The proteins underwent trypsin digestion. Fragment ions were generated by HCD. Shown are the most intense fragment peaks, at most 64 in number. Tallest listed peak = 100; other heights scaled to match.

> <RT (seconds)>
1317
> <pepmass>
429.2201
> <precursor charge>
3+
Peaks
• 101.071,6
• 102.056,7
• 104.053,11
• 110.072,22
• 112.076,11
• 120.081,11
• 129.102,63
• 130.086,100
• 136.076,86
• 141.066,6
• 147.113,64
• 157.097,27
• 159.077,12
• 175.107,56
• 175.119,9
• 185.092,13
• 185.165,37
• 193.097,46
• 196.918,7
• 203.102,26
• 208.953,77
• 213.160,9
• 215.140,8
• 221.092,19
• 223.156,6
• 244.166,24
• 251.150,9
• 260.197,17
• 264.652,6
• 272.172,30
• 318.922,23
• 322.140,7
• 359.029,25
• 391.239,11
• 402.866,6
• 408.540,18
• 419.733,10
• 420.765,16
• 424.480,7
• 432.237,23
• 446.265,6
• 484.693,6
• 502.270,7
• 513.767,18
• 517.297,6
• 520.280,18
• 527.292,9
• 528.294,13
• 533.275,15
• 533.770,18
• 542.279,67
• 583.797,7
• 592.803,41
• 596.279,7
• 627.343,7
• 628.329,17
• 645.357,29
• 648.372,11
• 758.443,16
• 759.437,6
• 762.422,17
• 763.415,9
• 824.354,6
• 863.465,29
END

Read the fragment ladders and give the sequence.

The neutral mass of the precursor (m/z 429.2201, 3+) is 1284.638 Da.

Starting from water plus a proton (19.018), the y series reads from the C-terminus:
y1 147.113: +128.095 = K
y2 260.197: +113.084 = L/I
y3 391.239: +131.042 = M
y4 520.280: +129.041 = E
y5 648.372: +128.092 = K
y6 762.422: +114.050 = N
y7 863.465: +101.043 = T
Delta mass, final y ion to intact peptide (MH+): 422.18 = residues not identified by this step

These singly charged ions give only part of the sequence: [422.18 Da]TNKEMLK. Any L could be I.

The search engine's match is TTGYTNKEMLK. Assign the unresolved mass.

TTGY weighs 422.180, for the gap of 422.18.
Calculated mass 1284.638 Da; observed 1284.638 Da.

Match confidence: 0.99
Ion assignments: y1 147.113, y2 260.197, y3 391.239, y4 520.280, y5 648.372, y6 762.422, y7 863.465, y7(2+) 432.237, y8(2+) 513.767, y9(2+) 542.279, y10(2+) 592.803, b2 203.102, y1-H2O 129.102, y1-NH3 130.086, y4-H2O 502.270, y9-H2O(2+) 533.275, y9-NH3(2+) 533.770, y10-H2O(2+) 583.797, b2-H2O 185.092, a2 175.107, int TG-H2O 141.066, int TG 159.077, int GY-CO 193.097, int GY 221.092, int TGY 322.140, E immonium 102.056, M immonium 104.053, Y immonium 136.076